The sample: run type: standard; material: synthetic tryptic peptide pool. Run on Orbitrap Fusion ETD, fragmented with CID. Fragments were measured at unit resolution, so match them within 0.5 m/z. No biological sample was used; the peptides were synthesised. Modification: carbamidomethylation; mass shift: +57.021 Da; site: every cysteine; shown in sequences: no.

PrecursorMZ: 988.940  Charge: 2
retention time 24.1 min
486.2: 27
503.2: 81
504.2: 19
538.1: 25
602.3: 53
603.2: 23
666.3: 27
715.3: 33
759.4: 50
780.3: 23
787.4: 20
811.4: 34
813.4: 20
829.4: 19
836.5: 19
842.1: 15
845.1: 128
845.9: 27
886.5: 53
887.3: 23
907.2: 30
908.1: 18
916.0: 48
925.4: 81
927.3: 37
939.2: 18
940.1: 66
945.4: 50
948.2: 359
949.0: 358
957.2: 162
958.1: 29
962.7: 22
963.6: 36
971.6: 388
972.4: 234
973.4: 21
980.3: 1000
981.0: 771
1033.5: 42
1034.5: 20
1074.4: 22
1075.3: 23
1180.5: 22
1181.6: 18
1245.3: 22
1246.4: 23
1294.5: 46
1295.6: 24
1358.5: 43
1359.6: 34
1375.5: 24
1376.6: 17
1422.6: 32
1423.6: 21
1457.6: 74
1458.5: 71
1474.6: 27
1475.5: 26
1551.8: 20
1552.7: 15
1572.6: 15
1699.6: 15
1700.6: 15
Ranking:
1. QCHEQNM[+15.9949]FGNIVNQNK | almost certain, 99%
PTMs: oxidation on M7 | Elemental formula: C80H125N27O28S2 | Intensity explained: 45% | Bond coverage: 12 of 15 | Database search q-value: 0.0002
Fragment annotation:
- 486.2: y4-NH3
- 503.2: y4
- 504.2: y4 13C
- 538.1: b4-NH3
- 602.3: y5
- 603.2: y5 13C
- 666.3: b5-NH3
- 715.3: y6
- 780.3: b6-NH3
- 811.4: y7-H2O
- 829.4: y7
- 845.1: y14++
- 886.5: y8
- 887.3: y8 13C
- 925.4: y15++
- 927.3: b7-NH3
- 980.3: p-H2O++
- 1033.5: y9
- 1034.5: y9 13C
- 1074.4: b8-NH3
- 1180.5: y10
- 1181.6: y10 13C
- 1245.3: b10-NH3
- 1294.5: y11
- 1295.6: y11 13C
- 1358.5: b11-NH3
- 1359.6: b11-NH3 13C
- 1375.5: b11
- 1376.6: b11 13C
- 1422.6: y12
- 1423.6: y12 13C
- 1457.6: b12-NH3
- 1458.5: b12-NH3 13C
- 1474.6: b12
- 1475.5: b12 13C
- 1551.8: y13
- 1552.7: y13 13C